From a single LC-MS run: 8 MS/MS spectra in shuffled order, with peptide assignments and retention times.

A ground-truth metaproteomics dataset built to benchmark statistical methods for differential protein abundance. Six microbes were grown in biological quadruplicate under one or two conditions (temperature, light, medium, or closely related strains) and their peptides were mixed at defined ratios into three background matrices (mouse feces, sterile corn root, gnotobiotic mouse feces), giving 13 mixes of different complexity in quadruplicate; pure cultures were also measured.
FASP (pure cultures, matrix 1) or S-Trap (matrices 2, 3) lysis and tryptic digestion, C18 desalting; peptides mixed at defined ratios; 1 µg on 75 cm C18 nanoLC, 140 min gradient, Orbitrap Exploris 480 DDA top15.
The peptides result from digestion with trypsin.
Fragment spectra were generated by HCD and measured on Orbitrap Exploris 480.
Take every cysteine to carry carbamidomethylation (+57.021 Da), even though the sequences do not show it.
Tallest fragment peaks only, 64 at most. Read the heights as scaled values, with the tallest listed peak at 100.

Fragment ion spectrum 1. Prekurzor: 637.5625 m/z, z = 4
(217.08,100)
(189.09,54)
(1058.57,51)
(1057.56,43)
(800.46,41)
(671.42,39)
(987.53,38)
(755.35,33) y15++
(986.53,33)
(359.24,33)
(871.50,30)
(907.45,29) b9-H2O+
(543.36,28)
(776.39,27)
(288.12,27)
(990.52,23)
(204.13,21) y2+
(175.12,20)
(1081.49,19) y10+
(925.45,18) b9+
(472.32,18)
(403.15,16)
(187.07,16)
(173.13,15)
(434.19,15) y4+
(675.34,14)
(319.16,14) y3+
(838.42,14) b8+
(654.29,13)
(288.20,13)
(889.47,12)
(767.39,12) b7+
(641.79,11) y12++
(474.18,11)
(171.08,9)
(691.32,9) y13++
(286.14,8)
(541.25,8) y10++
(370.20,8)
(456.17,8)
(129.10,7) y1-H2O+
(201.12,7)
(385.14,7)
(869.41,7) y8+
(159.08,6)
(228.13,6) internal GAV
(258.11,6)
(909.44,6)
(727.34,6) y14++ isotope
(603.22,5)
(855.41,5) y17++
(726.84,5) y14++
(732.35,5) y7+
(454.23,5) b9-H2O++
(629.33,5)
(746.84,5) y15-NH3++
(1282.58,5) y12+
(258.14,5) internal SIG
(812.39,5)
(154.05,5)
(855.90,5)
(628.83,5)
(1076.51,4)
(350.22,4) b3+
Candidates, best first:
  LVHGSCLASIGAVSNPDHANIN(deam)DGK - high
Recorded at 68.4 min

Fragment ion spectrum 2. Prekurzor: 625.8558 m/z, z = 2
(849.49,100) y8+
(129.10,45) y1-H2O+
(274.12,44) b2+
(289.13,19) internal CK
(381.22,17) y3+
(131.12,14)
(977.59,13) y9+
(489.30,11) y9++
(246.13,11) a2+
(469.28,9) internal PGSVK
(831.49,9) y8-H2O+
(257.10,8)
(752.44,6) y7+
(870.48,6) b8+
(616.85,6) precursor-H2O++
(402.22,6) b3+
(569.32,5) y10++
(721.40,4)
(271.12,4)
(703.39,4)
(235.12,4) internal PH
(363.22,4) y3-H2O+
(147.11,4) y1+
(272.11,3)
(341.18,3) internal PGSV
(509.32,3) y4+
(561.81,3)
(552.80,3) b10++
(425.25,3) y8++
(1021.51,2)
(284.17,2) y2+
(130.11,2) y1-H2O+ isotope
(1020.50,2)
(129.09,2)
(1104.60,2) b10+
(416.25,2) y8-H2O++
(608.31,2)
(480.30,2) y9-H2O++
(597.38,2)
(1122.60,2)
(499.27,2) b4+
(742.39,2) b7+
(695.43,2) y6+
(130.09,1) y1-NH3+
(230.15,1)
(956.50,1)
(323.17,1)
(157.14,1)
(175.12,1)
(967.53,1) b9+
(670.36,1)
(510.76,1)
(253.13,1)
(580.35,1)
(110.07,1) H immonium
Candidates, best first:
  LCKPGSVKPHK - very high
Recorded at 36.7 min

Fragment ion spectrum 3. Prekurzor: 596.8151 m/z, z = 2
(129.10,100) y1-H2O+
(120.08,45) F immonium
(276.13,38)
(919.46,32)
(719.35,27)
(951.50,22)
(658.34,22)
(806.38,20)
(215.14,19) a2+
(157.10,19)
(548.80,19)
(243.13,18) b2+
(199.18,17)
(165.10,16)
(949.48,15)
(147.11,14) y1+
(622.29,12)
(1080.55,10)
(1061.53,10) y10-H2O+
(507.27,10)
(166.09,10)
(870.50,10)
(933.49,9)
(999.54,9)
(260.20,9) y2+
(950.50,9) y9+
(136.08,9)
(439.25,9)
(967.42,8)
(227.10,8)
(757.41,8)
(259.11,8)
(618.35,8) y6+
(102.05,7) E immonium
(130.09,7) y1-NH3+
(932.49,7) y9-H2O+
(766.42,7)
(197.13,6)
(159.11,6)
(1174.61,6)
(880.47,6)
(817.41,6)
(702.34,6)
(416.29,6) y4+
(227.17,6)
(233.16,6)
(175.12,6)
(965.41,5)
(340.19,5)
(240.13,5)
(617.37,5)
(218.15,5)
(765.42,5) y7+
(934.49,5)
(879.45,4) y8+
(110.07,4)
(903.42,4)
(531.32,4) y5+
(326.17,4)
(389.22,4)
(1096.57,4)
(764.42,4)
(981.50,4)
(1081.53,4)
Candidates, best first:
  IEANFSN(deam)GVLK - very high
Recorded at 77.9 min

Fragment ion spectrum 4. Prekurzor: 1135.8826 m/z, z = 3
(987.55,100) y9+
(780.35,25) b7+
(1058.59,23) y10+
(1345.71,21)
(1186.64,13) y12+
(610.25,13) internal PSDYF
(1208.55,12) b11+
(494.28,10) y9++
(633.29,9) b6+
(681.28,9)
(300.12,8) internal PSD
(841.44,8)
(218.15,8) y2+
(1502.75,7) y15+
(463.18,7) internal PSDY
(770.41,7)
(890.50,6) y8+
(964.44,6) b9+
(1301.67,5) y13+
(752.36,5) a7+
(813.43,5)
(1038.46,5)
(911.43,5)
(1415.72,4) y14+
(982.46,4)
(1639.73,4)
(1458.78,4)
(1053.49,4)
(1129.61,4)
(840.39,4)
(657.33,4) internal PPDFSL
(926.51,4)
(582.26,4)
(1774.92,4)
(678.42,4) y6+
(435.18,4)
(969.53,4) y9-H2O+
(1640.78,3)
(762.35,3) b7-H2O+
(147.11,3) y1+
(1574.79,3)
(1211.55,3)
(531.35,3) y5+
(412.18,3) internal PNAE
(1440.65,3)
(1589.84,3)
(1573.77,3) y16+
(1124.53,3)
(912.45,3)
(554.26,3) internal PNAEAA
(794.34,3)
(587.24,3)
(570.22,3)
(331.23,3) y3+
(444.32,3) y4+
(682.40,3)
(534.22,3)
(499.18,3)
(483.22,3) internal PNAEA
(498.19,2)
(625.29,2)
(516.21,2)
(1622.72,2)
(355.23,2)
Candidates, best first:
  AVPSDYFPSPFPNAEAAAASNN(deam)GAAPPDFSLIAK - very high
Recorded at 123.6 min

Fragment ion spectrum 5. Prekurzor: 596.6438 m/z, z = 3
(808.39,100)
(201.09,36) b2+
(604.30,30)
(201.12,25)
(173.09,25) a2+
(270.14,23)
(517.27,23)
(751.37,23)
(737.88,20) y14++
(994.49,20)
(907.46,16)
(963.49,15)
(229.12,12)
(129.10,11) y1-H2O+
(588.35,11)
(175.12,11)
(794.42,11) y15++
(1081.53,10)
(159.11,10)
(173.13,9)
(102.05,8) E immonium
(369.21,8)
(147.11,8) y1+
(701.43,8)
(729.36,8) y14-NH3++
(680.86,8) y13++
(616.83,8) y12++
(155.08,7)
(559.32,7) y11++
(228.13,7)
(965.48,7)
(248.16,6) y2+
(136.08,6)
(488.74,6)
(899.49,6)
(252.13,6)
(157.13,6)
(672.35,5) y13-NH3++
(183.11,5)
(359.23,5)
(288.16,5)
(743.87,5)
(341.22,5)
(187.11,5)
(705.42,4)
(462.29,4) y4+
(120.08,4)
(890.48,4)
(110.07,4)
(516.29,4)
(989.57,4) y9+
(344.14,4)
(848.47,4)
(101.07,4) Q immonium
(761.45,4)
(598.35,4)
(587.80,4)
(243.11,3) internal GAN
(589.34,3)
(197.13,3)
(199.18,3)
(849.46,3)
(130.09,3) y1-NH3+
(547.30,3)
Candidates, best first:
  AEINQDGANAVKDTLTK - very high
Recorded at 60.4 min

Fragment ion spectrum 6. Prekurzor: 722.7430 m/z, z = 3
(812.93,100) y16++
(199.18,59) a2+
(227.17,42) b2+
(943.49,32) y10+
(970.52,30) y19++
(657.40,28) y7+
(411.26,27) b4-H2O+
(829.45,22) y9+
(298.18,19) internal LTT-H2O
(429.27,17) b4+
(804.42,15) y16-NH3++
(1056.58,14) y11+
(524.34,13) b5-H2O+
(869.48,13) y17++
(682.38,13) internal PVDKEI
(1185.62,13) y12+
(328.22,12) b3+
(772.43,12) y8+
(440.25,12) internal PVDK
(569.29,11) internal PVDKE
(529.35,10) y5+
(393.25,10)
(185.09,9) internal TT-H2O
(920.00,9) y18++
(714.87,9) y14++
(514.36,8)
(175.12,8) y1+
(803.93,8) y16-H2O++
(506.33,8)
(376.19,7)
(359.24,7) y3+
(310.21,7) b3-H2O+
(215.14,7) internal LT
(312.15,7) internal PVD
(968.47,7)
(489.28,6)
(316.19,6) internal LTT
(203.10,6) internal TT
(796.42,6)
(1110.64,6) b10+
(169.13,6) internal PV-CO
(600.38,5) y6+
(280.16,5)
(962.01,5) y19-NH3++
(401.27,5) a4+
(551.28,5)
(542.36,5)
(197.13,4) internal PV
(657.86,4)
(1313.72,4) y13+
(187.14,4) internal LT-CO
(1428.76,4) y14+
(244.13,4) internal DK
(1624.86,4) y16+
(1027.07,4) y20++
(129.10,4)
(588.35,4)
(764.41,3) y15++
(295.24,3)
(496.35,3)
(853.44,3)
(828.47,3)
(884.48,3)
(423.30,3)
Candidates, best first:
  ILTTLPVDKEINGN(deam)GAGIAIR - very high
Recorded at 99.4 min

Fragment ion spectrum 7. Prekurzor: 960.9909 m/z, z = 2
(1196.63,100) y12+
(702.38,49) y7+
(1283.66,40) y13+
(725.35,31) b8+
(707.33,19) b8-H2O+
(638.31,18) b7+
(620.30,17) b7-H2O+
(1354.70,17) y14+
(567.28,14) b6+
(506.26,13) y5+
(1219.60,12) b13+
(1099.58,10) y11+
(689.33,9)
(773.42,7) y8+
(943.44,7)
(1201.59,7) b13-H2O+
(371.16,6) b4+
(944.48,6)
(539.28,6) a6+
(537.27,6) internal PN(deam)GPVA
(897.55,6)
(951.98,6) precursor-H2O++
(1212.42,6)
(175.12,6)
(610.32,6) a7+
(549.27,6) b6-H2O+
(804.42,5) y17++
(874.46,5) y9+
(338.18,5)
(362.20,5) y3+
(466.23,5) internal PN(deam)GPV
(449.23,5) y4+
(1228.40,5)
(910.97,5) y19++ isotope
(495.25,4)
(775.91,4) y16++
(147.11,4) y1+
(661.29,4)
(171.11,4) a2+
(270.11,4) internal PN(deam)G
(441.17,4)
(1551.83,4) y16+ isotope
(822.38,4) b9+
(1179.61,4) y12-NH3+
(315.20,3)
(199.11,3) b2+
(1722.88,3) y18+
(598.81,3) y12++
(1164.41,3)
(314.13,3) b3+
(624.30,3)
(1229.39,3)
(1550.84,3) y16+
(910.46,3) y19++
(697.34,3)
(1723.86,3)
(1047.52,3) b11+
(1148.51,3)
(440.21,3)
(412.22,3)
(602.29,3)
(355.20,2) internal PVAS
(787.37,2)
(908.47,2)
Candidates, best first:
  TPN(deam)GPVASPPQTAPVGSSQK - very high
Recorded at 61.0 min

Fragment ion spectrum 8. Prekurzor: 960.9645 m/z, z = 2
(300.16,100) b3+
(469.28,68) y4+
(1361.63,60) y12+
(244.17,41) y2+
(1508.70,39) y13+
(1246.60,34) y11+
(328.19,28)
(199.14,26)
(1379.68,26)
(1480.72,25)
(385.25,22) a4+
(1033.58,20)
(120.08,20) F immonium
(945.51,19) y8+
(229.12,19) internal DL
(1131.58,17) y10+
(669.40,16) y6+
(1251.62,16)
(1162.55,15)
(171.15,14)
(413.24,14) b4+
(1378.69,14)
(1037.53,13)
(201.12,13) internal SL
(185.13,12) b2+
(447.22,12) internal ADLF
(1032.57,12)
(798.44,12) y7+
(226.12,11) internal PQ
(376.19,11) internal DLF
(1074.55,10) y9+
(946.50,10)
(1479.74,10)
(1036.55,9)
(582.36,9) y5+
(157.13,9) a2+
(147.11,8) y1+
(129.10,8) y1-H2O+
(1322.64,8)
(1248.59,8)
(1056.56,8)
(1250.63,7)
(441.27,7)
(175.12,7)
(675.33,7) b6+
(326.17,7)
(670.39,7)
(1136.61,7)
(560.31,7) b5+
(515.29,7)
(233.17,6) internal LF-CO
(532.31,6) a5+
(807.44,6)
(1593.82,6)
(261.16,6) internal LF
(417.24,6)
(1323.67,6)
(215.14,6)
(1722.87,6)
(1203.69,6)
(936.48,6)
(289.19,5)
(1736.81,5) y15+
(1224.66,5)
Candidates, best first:
  LADLFDN(deam)GEFESLPQPK - very high
Recorded at 118.0 min